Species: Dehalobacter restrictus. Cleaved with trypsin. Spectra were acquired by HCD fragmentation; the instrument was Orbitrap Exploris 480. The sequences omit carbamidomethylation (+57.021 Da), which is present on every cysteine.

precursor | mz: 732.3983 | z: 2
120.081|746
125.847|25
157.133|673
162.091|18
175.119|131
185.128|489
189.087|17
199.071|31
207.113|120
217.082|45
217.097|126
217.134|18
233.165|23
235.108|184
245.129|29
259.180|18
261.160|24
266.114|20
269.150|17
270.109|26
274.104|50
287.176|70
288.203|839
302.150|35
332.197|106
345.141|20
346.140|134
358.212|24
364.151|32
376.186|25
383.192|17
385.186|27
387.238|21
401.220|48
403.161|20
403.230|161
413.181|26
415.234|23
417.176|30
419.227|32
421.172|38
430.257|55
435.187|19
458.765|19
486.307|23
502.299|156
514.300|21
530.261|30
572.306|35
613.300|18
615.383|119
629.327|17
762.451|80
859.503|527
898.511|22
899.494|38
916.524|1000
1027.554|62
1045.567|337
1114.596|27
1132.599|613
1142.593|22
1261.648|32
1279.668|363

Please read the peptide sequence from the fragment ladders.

Charge 2+ and m/z 732.3983 put the neutral mass of the precursor at 1462.782 Da.

y series, reading in from the C-terminus, initial value water plus a proton (19.018):
y1 175.119: +156.101 = R
y2 288.203: +113.084 = L/I
y3 403.230: +115.027 = D
y4 502.299: +99.069 = V
y5 615.383: +113.084 = L/I
y6 762.451: +147.068 = F
y7 859.503: +97.052 = P
y8 916.524: +57.021 = G
y9 1045.567: +129.043 = E
y10 1132.599: +87.032 = S
y11 1279.668: +147.069 = F
Delta (MH+ - last y): 184.12 = a gap consistent with A + L/I

Starting from a proton (1.007), the b series reads from the N-terminus:
b2 185.128: +184.121 = a gap consistent with A + L/I
b3 332.197: +147.069 = F
b4 419.227: +87.030 = S

Sequence with mass gaps: {184.121}FSEGPFLVDLR. L = Leu or Ile.

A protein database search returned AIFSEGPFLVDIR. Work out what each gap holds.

The gap of 184.121 is AI, calculated 184.121.
Calculated mass 1462.782 Da; observed 1462.782 Da.

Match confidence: secure, 99%
Explained peaks:
120.081: imm F
157.133: a2
175.119: y1
185.128: b2
189.087: internal SE-CO
199.071: internal SE-H2O
207.113: internal FS-CO
217.082: internal SE
217.097: internal FS-H2O
217.134: internal PF-CO
233.165: internal IF-CO
235.108: internal FS
245.129: internal PF
261.160: internal IF
274.104: internal SEG
288.203: y2
302.150: internal GPF
332.197: b3
346.140: internal FSE-H2O
358.212: internal PFL
364.151: internal FSE
401.220: b4-H2O
403.230: y3
415.234: internal GPFL
419.227: b4
421.172: internal FSEG
430.257: y7++
458.765: y8++
502.299: y4
530.261: b5-H2O
572.306: internal PFLVD
615.383: y5
762.451: y6
859.503: y7
898.511: y8-H2O
899.494: y8-NH3
916.524: y8
1027.554: y9-H2O
1045.567: y9
1114.596: y10-H2O
1132.599: y10
1261.648: y11-H2O
1279.668: y11